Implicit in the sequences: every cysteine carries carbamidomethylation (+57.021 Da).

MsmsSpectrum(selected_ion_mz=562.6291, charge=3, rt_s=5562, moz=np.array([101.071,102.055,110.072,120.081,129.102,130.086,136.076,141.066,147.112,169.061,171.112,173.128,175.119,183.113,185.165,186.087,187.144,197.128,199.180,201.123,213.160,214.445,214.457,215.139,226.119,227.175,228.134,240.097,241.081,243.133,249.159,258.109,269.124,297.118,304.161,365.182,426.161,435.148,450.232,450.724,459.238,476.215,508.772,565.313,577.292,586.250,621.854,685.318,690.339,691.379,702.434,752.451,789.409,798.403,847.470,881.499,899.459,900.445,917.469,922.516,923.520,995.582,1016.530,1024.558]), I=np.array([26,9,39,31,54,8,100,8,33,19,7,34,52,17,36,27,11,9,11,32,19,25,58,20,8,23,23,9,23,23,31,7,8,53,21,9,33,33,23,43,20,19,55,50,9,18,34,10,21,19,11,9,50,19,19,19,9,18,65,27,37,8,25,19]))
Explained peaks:
  175.119 y1 +R
  304.161 y2 +E
  789.409 y6
  917.469 y7 +Q
  459.238 y7(2+)
  1016.530 y8 +V
  508.772 y8(2+)
  565.313 y9(2+) +I
  621.854 y10(2+) +L
  899.459 y7-H2O
  900.445 y7-NH3
  450.232 y7-H2O(2+)
  450.724 y7-NH3(2+)
  169.061 b2-H2O
  297.118 b3-H2O
  426.161 b4-H2O
  102.055 a1
  101.071 Q immonium
Candidates, best first: {"EGQELIVQIN(deam)KEER": "95%"}
Mods: deamidation on N10; Chemical formula: C71H120N20O27; Monoisotopic mass: 1684.8632 Da; Cleavages seen: 7 of 13; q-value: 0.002; Measured neutral mass: 1684.865 Da

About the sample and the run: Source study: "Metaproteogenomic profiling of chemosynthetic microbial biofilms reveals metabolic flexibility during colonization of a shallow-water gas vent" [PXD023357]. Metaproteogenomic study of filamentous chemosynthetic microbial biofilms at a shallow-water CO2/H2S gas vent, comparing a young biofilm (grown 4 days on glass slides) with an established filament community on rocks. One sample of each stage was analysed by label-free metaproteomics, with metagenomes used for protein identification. Experimental condition: organism: microbial mat metagenome (Epsilon- and Gammaproteobacteria); material: filamentous microbial biofilm; setting: shallow-water marine gas vent, about 3 m depth; extract: total protein, Laemmli buffer and urea, in-gel trypsin digest; method: label-free nanoLC-MS/MS, C18, Q Exactive HF, data-dependent acquisition. Digestion: trypsin.